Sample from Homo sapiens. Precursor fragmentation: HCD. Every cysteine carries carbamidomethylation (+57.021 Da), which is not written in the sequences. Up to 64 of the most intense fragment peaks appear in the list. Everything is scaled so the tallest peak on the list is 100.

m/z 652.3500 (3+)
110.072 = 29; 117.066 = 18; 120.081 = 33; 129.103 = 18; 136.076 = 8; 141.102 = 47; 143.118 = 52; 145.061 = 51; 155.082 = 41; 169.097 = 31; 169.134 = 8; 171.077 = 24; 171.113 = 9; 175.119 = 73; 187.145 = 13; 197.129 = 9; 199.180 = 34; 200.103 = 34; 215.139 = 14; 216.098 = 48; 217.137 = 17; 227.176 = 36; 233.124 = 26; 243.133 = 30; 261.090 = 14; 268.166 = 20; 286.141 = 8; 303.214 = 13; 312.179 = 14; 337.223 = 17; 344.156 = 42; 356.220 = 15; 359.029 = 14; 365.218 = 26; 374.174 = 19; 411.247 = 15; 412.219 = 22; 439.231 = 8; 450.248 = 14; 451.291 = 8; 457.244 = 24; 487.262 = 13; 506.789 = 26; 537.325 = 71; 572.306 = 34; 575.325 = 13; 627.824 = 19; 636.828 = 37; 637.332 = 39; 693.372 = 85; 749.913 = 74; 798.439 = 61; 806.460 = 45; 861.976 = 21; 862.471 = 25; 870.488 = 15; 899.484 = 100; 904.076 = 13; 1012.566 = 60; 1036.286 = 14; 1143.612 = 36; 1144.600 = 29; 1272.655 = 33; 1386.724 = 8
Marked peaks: 175.12 is y1 +R; 303.21 is y2 +K; 537.33 is y4 +PH; 798.44 is y6 +FN; 899.48 is y7 +T; 450.25 is y7++; 1012.57 is y8 +L; 506.79 is y8++; 1143.61 is y9 +M; 572.31 is y9++; 1272.66 is y10 +E; 636.83 is y10++; 693.37 is y11++ +L; 749.91 is y12++ +L; 806.46 is y13++ +L; 870.49 is y14++ +Q; 145.06 is b2 +SG; 216.10 is b3 +A; 344.16 is b4 +Q; 457.24 is b5 +L; 627.82 is y10-H2O++; 861.98 is y14-NH3++; 439.23 is b5-H2O; 117.07 is a2; 187.15 is LT-CO internal; 197.13 is LT-H2O internal; 199.18 is LL-CO internal; 200.10 is AQ internal; 215.14 is LT internal; 227.18 is LL internal; 243.13 is LE internal; 261.09 is EM internal; 356.22 is LLE internal; 374.17 is LEM internal; 487.26 is LLEM internal; 110.07 is imm(H); 120.08 is imm(F); 637.33 is y10++ 13C; 862.47 is y14-NH3++ 13C
Assignment: SGAQLLLEMLTFNPHKR
How sure: probable
Mods: none
Elemental formula: C87H143N25O24S
Calculated monoisotopic mass: 1954.0459 Da
Error: -9.0 ppm
Matched intensity: 73%
Bonds covered: 13 of 16
Protein match: Cyclin-dependent kinase 4 (CDK4, P11802)
Protein positions: 267-283
Protein's organism: Homo sapiens
Measured neutral mass: 1954.028 Da